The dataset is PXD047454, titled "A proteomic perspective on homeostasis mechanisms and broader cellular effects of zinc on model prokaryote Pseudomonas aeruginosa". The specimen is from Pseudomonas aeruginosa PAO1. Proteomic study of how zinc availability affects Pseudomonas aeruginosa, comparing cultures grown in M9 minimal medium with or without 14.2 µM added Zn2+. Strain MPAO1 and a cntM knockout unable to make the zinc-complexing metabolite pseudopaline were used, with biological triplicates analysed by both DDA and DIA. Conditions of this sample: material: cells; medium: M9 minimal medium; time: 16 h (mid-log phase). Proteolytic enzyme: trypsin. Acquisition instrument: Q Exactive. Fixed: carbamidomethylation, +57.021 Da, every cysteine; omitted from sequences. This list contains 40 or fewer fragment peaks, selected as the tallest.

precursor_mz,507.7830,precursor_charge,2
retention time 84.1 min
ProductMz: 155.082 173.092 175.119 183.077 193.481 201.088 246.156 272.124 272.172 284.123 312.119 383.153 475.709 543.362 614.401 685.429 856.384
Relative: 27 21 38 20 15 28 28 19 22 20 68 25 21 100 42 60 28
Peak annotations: 175.119 is y1, 246.156 is y2, 543.362 is y5, 614.401 is y6, 685.429 is y7, 201.088 is b2, 183.077 is b2-H2O, 312.119 is b3-H2O, 383.153 is b4-H2O, 173.092 is a2, 272.124 is AEA internal
Matches:
1) EAEAAALLAR - very strong, 99%
Molecular formula: C43H75N13O15 | Explained intensity: 77% | Protein's organism: Pseudomonas aeruginosa | Measured neutral mass: 1013.551 Da | Order taken from the database: E1-A2, A6-L8